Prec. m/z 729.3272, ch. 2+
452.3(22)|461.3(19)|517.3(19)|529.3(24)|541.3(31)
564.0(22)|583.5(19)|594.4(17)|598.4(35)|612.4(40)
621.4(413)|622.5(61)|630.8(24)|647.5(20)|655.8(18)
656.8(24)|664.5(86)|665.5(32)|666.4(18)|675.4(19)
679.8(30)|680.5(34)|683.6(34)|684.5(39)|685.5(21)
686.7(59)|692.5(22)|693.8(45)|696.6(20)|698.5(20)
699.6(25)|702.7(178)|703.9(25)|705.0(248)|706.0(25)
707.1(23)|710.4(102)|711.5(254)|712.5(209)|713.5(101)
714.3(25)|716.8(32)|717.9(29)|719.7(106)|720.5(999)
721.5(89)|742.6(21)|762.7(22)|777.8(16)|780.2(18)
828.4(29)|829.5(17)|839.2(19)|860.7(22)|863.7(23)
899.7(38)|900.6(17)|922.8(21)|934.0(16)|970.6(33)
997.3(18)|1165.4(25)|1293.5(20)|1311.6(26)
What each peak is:
- 598.4: y(5)
- 828.4: y(7)
- 899.7: y(8)
- 970.6: y(9)
- 621.4: y(12)++
- 541.3: b(6)-H2O
- 720.5: parent-H2O++
- 829.5: y(7) isotope
- 900.6: y(8) isotope
Peptide call: ESPSSAADDHSVQK
Est. probability: 0.99
Monoisotopic mass: 1456.6430 Da | Share of listed intensity explained: 39% | Bond coverage: 5 of 13 | Taxon: Mus musculus | Neutral mass: 1456.640 Da

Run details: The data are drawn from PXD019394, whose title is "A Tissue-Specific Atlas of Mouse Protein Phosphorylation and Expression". Species sampled: Mus musculus. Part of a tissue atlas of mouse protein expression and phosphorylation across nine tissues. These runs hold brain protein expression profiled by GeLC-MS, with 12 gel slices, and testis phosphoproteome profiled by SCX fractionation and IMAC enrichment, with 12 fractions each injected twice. Experimental condition: run type: fraction series; material: brain; extract: whole proteome, in-gel tryptic digest; fraction: 1. Digested with trypsin. These are CID spectra acquired on LTQ Orbitrap. Fragment tolerance: 0.5 m/z.